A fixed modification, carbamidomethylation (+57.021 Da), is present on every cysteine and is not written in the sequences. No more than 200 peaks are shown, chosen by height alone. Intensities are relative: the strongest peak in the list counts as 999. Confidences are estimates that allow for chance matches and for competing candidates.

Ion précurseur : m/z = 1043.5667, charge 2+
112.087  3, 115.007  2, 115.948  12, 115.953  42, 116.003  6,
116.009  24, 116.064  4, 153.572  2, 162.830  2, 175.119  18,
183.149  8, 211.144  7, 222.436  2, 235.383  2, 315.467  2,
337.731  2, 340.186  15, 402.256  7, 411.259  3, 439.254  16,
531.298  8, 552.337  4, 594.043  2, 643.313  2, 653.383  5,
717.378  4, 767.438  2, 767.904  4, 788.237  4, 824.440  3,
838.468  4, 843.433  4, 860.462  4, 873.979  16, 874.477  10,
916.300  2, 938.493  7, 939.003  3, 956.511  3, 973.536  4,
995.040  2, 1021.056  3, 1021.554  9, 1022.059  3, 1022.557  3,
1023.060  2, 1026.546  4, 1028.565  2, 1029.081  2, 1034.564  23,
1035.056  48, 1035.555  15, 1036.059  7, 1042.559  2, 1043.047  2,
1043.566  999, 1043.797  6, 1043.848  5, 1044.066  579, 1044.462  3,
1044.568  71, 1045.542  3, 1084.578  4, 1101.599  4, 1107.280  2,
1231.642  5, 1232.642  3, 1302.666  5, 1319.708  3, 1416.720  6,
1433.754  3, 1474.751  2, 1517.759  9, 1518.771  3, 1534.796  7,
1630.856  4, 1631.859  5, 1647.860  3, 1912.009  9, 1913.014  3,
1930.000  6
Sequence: PLEVITNAFQISLEEARR
Certainty: 50%
Other contenders: PLEVLTNAFQISLEEARR, probability 50%
These differ only by I and L, which have the same mass.
Neutral mass: 2085.119 Da
Peak annotations under the best match:
175.119: y1
402.256: y3
531.298: y4
860.462: y7
973.536: y8
1101.599: y9
1319.708: y11
1433.754: y12
717.378: y12^2
1534.796: y13
767.904: y13^2
1647.860: y14
824.440: y14^2
873.979: y15^2
938.493: y16^2
995.040: y17^2
211.144: b2
340.186: b3
439.254: b4
552.337: b5
653.383: b6
767.438: b7
838.468: b8
1912.009: b17
956.511: b17^2
643.313: y5-NH3
843.433: y7-NH3
1084.578: y9-NH3
1231.642: y10-NH3
1302.666: y11-NH3
1416.720: y12-NH3
1517.759: y13-NH3
1630.856: y14-NH3
183.149: a2
411.259: a4
1034.564: precursor-H2O^2
1035.056: precursor-NH3^2
1043.566: precursor^2
112.087: imm(R-NH3)
874.477: y15^2 M+1
939.003: y16^2 M+1
1035.555: precursor-NH3^2 M+1
1036.059: precursor-NH3^2 M+2
1044.066: precursor^2 M+1
1044.568: precursor^2 M+2
1232.642: y10-NH3 M+1
1518.771: y13-NH3 M+1
1631.859: y14-NH3 M+1
1913.014: b17 M+1

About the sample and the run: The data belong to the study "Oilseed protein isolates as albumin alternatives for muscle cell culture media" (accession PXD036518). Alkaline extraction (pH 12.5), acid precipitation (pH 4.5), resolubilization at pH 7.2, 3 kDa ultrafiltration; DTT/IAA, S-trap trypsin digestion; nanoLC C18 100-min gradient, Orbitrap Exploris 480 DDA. Peptides were generated by digestion with trypsin. Mass spectrometer: Orbitrap Exploris 480. Fragmentation method: HCD.